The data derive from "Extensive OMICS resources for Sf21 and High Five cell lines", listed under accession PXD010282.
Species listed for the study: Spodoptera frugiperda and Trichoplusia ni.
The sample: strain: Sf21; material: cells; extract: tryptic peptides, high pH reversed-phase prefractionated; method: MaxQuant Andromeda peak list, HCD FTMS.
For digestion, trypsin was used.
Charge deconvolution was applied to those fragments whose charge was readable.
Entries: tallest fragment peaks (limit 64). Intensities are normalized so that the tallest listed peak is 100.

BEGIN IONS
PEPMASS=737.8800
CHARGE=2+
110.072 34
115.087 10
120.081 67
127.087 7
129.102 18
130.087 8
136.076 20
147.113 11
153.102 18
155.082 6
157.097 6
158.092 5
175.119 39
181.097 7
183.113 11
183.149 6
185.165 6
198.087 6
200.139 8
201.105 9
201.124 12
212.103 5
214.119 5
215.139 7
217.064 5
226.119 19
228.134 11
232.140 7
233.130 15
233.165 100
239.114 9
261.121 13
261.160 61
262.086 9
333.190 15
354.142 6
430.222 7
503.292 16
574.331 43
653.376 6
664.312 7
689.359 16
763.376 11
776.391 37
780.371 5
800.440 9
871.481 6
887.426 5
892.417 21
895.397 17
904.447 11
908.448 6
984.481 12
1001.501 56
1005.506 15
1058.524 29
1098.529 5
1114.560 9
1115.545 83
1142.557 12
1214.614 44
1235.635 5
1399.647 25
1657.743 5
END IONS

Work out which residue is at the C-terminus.
R, that is, arginine.

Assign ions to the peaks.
[(175.119, "y1 +R"), (232.140, "y2 +G"), (333.190, "y3 +T"), (503.292, "y5 +GL"), (574.331, "y6 +A"), (689.359, "y7 +D"), (776.391, "y8 +S"), (904.447, "y9 +Q"), (1001.501, "y10 +P"), (1058.524, "y11 +G"), (1115.545, "y12 +G"), (1214.614, "y13 +V"), (261.160, "b2 +FI"), (158.092, "y1-NH3"), (887.426, "y9-NH3"), (984.481, "y10-NH3"), (233.165, "a2"), (127.087, "int(GP-CO)"), (129.102, "int(VG-CO)"), (155.082, "int(GP)"), (157.097, "int(VG)"), (212.103, "int(GGP)"), (214.119, "int(VGG)"), (215.139, "int(LT)"), (226.119, "int(PQ)"), (120.081, "Imm-F")]

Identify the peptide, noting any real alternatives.
FIVGGPQSDAGLTGR (prob. 0.90)